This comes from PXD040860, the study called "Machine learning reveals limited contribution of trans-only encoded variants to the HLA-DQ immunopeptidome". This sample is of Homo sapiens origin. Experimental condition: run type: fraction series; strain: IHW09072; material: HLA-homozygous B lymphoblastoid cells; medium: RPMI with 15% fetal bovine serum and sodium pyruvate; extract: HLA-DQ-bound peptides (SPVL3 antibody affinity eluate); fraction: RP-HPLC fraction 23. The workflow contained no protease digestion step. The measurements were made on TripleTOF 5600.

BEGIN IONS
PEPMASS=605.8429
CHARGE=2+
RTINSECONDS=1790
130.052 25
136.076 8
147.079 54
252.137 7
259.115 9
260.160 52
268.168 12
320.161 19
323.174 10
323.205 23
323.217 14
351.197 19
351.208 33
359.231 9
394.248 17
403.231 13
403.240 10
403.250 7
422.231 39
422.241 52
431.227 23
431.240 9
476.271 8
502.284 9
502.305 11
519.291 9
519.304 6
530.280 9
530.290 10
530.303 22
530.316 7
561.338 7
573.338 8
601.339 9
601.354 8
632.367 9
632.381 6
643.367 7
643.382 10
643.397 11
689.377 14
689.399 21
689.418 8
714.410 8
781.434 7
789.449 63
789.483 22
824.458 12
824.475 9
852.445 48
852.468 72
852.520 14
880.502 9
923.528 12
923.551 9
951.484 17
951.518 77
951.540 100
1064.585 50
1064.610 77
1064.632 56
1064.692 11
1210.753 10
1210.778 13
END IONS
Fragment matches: y1-NH3 130.052; imm Y 136.076; y1 147.079; int(PPG) 252.137; y2 260.160; int(PIG) 268.168; int(GYV) 320.161; b4 323.174; y3 359.231; a5 394.248; b5 422.241; b6 519.291; int(PIGYV) 530.303; int(PPGVPI) 561.338; b7 632.381; int(PIGYVI) 643.382; b8 689.399; y7 789.449; a9 824.475; b9 852.468; b10 951.540; b11 1064.610
Assignment: APPGVPIGYVIQ - firm, 99%
Chemical formula: C58H91N13O15
Calculated mass: 1209.6758 Da
Mass error: -3.7 ppm
Backbone bonds with an ion: 8 of 11
Source protein: Phospholipid scramblase 1 (PLSCR1, O15162)
Location: 197-208
Species: Homo sapiens
Observed mass: 1209.671 Da
Order taken from the database: A1-G4